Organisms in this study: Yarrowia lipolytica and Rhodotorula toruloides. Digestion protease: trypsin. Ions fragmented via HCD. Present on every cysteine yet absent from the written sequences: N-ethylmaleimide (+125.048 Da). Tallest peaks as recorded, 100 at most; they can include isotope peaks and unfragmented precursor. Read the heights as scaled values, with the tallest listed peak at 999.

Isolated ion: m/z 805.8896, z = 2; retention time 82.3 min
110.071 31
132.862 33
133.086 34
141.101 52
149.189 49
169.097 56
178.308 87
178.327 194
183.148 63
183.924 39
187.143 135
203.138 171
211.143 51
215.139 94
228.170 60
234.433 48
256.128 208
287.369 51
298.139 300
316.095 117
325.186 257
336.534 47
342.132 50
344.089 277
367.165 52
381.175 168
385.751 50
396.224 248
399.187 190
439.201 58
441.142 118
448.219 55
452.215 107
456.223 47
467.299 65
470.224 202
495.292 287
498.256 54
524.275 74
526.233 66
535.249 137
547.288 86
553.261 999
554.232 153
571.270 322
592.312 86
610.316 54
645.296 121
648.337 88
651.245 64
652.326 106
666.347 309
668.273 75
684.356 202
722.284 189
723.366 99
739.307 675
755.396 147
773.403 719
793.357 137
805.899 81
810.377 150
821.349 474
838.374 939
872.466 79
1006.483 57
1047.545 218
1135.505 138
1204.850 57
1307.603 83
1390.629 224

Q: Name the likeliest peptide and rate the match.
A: DCPLNAVPAETATIA (firm, 99%)

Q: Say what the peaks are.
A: {"141.101": "int PA-CO", "169.097": "int PA", "183.148": "int PL-CO", "187.143": "int TI-CO", "203.138": "y2", "211.143": "int PL", "215.139": "int TI", "298.139": "int PAE", "316.095": "a2", "325.186": "int PLN", "344.089": "b2", "396.224": "int PLNA", "399.187": "int PAET", "439.201": "int CPL", "441.142": "b3", "470.224": "int PAETA", "495.292": "int PLNAV", "526.233": "a4", "554.232": "b4", "571.270": "int PAETAT", "651.245": "b5-NH3", "668.273": "b5", "722.284": "b6-NH3", "739.307": "b6", "755.396": "y8-H2O", "773.403": "y8", "810.377": "a7", "821.349": "b7-NH3", "838.374": "b7", "872.466": "y9", "1006.483": "b9", "1135.505": "b10", "1307.603": "b12", "1390.629": "b13-H2O"}